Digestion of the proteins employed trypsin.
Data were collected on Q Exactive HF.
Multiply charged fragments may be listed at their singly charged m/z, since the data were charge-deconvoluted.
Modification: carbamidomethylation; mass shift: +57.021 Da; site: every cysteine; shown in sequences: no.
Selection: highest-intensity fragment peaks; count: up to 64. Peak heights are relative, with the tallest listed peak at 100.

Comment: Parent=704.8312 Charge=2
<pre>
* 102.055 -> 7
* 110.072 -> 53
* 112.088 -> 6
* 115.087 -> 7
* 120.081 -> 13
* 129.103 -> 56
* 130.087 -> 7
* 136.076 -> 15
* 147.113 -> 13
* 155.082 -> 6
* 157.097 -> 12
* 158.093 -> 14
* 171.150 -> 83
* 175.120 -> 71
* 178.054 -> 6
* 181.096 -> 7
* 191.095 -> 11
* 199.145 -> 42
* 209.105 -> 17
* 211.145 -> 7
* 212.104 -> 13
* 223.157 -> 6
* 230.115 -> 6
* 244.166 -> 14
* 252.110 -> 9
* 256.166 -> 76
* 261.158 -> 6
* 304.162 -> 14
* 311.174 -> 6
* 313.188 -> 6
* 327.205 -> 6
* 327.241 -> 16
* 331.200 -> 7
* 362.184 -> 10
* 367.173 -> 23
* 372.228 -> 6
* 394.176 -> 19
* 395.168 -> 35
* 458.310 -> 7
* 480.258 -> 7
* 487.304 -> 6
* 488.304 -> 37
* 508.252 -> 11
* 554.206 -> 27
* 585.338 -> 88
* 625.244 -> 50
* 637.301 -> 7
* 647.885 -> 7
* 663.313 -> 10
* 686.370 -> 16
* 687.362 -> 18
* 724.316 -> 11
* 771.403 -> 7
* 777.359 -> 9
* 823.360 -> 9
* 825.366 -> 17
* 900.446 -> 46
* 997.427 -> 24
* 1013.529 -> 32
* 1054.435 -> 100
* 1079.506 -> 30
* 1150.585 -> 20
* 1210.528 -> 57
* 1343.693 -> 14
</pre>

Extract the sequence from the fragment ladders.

The precursor has m/z 704.8312 and charge 2+, which gives a neutral mass of 1407.648 Da.

The y-ion series, read from the C-terminus, with a start of 19.018 (water plus a proton):
y1 147.113: +128.095 = K
y3 394.176: +247.063 = a gap consistent with C(+57.02) + S
y4 554.206: +160.030 = C(+57.02)
y5 625.244: +71.038 = A
y6 724.316: +99.072 = V
y7 825.366: +101.050 = T
y? 1054.435: +229.069 = a gap consistent with D + N
y? 1210.528: +156.093 = a gap consistent with R, or G + V
Going from the last y ion to the whole peptide (MH+): 198.13 = a gap consistent with V + V

Series: b; read from: N-terminus; start: a proton (1.007):
b2 199.145: +198.138 = a gap consistent with V + V
b3 256.166: +57.021 = G

Joining the ladders at b 256.166 and y 1054.435: 99.06 = V

Result: (198.138 Da)GV(229.069 Da)TVAC(247.063 Da)K, incomplete where a mass is shown.

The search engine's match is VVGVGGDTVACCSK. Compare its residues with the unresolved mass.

The gap of 198.138 is VV, calculated 198.137.
The gap of 229.069 is GGD, calculated 229.070.
The gap of 247.063 is C(+57.02)S, calculated 247.063.
Total: 1407.649 Da calculated, 1407.648 Da from the precursor.

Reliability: 99%
Peak labels:
129.103 → y1-H2O
130.087 → y1-NH3
147.113 → y1
171.150 → a2
199.145 → b2
256.166 → b3
313.188 → internal VGVG
394.176 → y3
554.206 → y4
625.244 → y5
724.316 → y6
825.366 → y7
1054.435 → y10
1210.528 → y12